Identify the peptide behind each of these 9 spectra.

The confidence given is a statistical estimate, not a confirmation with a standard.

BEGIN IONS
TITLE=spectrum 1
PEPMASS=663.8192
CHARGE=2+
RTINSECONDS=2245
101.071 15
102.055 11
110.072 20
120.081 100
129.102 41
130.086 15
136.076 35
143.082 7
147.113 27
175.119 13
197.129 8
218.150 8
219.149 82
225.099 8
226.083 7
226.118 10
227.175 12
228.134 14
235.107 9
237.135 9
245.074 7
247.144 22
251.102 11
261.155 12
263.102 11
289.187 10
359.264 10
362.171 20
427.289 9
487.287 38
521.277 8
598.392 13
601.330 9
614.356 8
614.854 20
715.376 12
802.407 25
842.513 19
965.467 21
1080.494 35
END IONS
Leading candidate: VFDYSNNPTAAK, probability 99%
Labelled peaks: imm F (120.08) | y1-H2O (129.10) | y1-NH3 (130.09) | imm Y (136.08) | internal-AA (143.08) | y1 (147.11) | y2 (218.15) | a2 (219.15) | internal-FD-CO (235.11) | b2 (247.14) | internal-YS (251.10) | internal-FD (263.10) | y3 (289.19) | b3 (362.17) | y5 (487.29) | y6 (601.33) | y7 (715.38) | y8 (802.41) | y9 (965.47) | y10 (1080.49)

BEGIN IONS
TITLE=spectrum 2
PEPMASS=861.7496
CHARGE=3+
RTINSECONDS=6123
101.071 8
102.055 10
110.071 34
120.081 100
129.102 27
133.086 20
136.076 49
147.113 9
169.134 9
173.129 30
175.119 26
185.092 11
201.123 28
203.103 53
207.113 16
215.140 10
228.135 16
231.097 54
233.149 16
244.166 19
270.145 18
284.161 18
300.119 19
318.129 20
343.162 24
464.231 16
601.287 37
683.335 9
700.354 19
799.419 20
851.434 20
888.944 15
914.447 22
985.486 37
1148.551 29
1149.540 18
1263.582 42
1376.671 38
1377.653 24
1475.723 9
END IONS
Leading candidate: TESFDNLLSTVIDYADVVHSMAR, probability 99%
Labelled peaks: imm E (102.06) | imm H (110.07) | imm F (120.08) | imm Y (136.08) | internal-LS-CO (173.13) | y1 (175.12) | internal-LS (201.12) | a2 (203.10) | internal-NL (228.14) | b2 (231.10) | b3-H2O (300.12) | b3 (318.13) | internal-DNL (343.16) | y4 (464.23) | y5 (601.29) | y6-NH3 (683.34) | y6 (700.35) | y7 (799.42) | y16++ (888.94) | y8 (914.45) | y9 (985.49) | y10 (1148.55) | y11 (1263.58) | y12 (1376.67) | y13 (1475.72)

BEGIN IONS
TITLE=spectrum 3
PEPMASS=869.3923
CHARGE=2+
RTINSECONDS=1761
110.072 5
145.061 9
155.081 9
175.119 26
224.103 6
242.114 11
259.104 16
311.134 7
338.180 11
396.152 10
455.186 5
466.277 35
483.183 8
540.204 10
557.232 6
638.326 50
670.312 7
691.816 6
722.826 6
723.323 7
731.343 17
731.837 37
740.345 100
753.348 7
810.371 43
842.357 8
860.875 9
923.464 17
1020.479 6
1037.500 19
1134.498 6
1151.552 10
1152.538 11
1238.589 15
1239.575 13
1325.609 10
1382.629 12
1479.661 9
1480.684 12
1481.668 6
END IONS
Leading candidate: SGNPGSSNNLGDGDKYR, probability 99%
Labelled peaks: b2 (145.06) | internal-PG (155.08) | y1 (175.12) | internal-PGS-H2O (224.10) | internal-PGS (242.11) | b3 (259.10) | y2 (338.18) | b5-NH3 (396.15) | y3 (466.28) | b6-NH3 (483.18) | internal-PGSSNN (557.23) | y5 (638.33) | y13++ (691.82) | y14-H2O++ (731.34) | y14-NH3++ (731.84) | y14++ (740.35) | y6 (753.35) | y7 (810.37) | precursor-NH3++ (860.88) | y8 (923.46) | y9-NH3 (1020.48) | y9 (1037.50) | y10 (1151.55) | y12 (1325.61) | y13 (1382.63)

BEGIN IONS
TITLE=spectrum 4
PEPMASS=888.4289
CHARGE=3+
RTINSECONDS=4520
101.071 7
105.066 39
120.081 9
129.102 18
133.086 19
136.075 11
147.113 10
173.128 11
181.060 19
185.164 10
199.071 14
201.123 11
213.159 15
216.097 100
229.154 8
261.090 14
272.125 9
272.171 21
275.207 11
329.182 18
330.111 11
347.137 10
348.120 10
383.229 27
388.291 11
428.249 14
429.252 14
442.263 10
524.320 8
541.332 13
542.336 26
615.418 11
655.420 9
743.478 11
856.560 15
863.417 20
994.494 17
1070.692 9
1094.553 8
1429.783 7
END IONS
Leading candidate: SQMESIADNEEDDETLLQNILKK, probability 99%
Labelled peaks: imm Q (101.07) | y1-H2O (129.10) | y1 (147.11) | b2-NH3 (199.07) | b2 (216.10) | y2 (275.21) | b3-NH3 (330.11) | b3 (347.14) | internal-MES (348.12) | y3 (388.29) | y5 (615.42) | y6 (743.48) | y7 (856.56) | y17++ (994.49) | y9 (1070.69) | y19++ (1094.55) | y12 (1429.78)

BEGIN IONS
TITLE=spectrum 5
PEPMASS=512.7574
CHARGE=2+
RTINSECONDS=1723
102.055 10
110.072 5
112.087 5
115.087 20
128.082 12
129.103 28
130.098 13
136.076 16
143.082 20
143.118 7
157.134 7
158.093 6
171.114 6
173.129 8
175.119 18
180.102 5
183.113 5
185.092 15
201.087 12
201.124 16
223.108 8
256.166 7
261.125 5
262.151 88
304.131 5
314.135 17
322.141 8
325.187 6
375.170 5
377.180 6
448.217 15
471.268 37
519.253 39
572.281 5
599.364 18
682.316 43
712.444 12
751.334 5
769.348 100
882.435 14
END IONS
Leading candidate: AAISYAADSR, probability 99%
Labelled peaks: imm R-NH3 (112.09) | a2 (115.09) | imm Y (136.08) | b2 (143.08) | y1-NH3 (158.09) | internal-IS-CO (173.13) | y1 (175.12) | internal-IS-H2O (183.11) | internal-IS (201.12) | b3 (256.17) | y2 (262.15) | internal-SYA-H2O (304.13) | internal-SYA (322.14) | b4-H2O (325.19) | y3 (377.18) | y4 (448.22) | y5 (519.25) | y6 (682.32) | y7-H2O (751.33) | y7 (769.35) | y8 (882.44)

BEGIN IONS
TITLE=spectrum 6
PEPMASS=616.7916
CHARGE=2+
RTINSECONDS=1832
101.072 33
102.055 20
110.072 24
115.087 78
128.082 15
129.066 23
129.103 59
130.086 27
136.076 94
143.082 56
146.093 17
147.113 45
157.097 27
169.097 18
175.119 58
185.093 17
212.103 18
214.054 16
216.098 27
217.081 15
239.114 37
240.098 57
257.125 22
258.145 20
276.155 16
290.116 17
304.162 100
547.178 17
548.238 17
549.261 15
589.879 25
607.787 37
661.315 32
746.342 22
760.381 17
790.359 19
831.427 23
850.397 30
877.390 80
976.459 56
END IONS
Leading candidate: QQVSELEDER, probability 99%
Labelled peaks: a1 (101.07) | imm E (102.06) | y1 (175.12) | internal-SE (217.08) | b2-H2O (239.11) | b2-NH3 (240.10) | b2 (257.13) | y2 (304.16) | precursor-H2O++ (607.79) | y5 (661.32) | y6 (790.36) | y7 (877.39) | y8 (976.46)

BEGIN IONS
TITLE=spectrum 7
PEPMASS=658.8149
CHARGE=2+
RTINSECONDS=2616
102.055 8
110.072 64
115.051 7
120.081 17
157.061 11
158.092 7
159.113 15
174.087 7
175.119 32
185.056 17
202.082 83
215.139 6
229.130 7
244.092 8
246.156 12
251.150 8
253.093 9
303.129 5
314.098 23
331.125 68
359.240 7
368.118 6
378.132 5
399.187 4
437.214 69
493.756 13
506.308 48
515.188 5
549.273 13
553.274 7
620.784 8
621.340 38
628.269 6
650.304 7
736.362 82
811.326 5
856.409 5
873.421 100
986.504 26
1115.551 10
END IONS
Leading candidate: SNELHDDFLAR, probability 99%
Labelled peaks: imm E (102.06) | imm H (110.07) | imm F (120.08) | y1-NH3 (158.09) | a2 (174.09) | y1 (175.12) | b2-NH3 (185.06) | b2 (202.08) | y2-NH3 (229.13) | internal-NE (244.09) | y2 (246.16) | internal-LH (251.15) | internal-HD (253.09) | a3 (303.13) | b3-NH3 (314.10) | b3 (331.13) | y3 (359.24) | internal-HDD (368.12) | internal-DDF (378.13) | y7++ (437.21) | y8++ (493.76) | y4 (506.31) | internal-HDDF (515.19) | y9-H2O++ (549.27) | y5 (621.34) | precursor-NH3++ (650.30) | y6 (736.36) | b7 (811.33) | y7 (873.42) | y8 (986.50) | y9 (1115.55)

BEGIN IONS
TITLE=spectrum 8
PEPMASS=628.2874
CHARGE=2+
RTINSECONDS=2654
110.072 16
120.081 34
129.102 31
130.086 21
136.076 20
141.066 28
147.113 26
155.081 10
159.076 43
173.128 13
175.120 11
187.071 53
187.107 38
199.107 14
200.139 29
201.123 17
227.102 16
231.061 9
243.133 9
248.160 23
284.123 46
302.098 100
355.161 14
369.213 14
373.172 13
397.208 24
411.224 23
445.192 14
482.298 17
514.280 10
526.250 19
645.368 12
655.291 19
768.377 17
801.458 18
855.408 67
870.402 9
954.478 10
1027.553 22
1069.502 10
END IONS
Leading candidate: ADDVSLEDYTK, probability 99%
Labelled peaks: y1-H2O (129.10) | y1-NH3 (130.09) | imm Y (136.08) | y1 (147.11) | a2 (159.08) | internal-SL-CO (173.13) | b2 (187.07) | internal-VS (187.11) | internal-SL (201.12) | internal-DD (231.06) | internal-LE (243.13) | y2 (248.16) | b3 (302.10) | y3 (411.22) | internal-SLED (445.19) | y4 (526.25) | y5 (655.29) | y6 (768.38) | y7 (855.41) | y8 (954.48) | y9 (1069.50)

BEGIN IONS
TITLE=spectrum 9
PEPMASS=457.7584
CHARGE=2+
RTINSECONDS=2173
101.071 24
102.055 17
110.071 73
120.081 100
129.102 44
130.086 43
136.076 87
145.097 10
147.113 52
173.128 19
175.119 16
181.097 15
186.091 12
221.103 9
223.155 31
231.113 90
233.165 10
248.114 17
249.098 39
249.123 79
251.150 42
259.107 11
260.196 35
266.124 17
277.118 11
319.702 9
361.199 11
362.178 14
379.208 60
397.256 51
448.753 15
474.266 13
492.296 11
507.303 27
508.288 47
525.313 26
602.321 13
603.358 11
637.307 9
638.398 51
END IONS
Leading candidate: EFLQHIK, probability 99%
Labelled peaks: imm Q (101.07) | a1 (102.06) | imm H (110.07) | imm F (120.08) | y1-H2O (129.10) | y1-NH3 (130.09) | y1 (147.11) | internal-HI-CO (223.16) | a2 (249.12) | internal-HI (251.15) | b2-H2O (259.11) | y2 (260.20) | internal-QH (266.12) | b2 (277.12) | y5++ (319.70) | internal-LQH (379.21) | y3 (397.26) | precursor-H2O++ (448.75) | internal-LQHI (492.30) | y4-H2O (507.30) | y4-NH3 (508.29) | y4 (525.31) | b5-H2O (637.31) | y5 (638.40)

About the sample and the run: The sample is from Drosophila melanogaster. Digestion: trypsin. Fragmentation by HCD; spectra measured on Q Exactive.